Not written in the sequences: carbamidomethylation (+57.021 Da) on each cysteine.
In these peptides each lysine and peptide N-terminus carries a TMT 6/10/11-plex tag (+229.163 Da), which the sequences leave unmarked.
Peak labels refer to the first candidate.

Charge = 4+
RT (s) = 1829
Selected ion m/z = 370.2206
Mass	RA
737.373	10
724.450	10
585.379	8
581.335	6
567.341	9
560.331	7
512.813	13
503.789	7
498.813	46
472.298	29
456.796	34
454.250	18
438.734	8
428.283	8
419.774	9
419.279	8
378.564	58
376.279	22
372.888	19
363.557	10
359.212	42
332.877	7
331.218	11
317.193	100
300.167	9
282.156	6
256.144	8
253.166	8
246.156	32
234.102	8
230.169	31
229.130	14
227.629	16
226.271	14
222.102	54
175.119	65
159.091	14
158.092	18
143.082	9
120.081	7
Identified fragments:
143.082 → int. AA
158.092 → y1-NH3+
159.091 → Imm-W
175.119 → y1+
227.629 → y4++
229.130 → y2-NH3+
230.169 → intact tag
246.156 → y2+
300.167 → y3-NH3+
317.193 → y3+
331.218 → a1+
359.212 → b1+
419.774 → b5++
438.734 → y7-NH3++
454.250 → y4+
472.298 → b2+
503.789 → y8++
512.813 → b6++
560.331 → y9++
581.335 → b7++
585.379 → b3+
724.450 → b4-NH3+
737.373 → y6+
Candidate peptides:
* EILRPWHAAR (confidence 99%)
Modifications: only the fixed ones
Calculated mass: 1476.8517 Da
Precursor error: +1.1 ppm
Cleavages seen: 9 of 9
From protein: Metastasis-associated protein MTA1 (MTA1, Q13330)
Position in protein: 488-497

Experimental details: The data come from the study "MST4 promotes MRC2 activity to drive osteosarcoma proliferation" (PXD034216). Biological source: Homo sapiens. Sample details: strain: SaOS-2; material: osteosarcoma cells; tmt mix: MST4 overexpression and empty vector control, three replicates each. The proteins underwent trypsin digestion. Mass spectrometer: Orbitrap Fusion. Fragmentation method: HCD.